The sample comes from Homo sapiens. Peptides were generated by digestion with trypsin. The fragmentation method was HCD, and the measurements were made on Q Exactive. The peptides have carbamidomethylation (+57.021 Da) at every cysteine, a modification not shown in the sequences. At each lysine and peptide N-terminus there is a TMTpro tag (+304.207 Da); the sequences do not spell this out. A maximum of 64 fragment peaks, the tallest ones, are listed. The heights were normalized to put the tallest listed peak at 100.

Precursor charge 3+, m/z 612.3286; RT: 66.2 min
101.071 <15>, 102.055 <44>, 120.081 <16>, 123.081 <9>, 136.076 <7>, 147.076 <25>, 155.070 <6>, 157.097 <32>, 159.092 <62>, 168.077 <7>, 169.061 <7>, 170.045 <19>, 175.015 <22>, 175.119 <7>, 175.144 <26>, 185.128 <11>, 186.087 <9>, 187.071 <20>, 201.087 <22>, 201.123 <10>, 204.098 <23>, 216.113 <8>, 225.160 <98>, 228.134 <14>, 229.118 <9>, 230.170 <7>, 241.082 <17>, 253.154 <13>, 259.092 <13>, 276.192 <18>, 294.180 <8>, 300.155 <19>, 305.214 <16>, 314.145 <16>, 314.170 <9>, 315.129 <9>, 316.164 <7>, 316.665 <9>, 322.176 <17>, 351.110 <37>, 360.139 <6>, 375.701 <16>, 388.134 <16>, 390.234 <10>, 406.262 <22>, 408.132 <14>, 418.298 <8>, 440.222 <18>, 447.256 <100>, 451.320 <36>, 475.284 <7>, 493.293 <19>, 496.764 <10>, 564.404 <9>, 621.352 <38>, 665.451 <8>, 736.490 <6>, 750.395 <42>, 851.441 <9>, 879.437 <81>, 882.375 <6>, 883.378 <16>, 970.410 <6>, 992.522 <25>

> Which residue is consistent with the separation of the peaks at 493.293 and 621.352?
That is a gap of 128.059, so it matches glutamine (Q) (residue mass 128.059).

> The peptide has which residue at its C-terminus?
Glutamine [Q].

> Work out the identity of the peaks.
147.08 → y1 +Q
204.10 → y2 +G
406.26 → b1 +T
493.29 → b2 +S
621.35 → b3 +Q
750.40 → b4 +E
879.44 → b5 +E
992.52 → b6 +L
186.09 → y2-H2O
187.07 → y2-NH3
314.15 → y3-H2O
315.13 → y3-NH3
475.28 → b2-H2O
851.44 → a5
300.16 → internal AEV
314.17 → internal LAE
101.07 → Q immonium
102.06 → E immonium
305.21 → intact tag

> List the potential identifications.
#1 TSQEELLAEVVQGQ | very high, 99%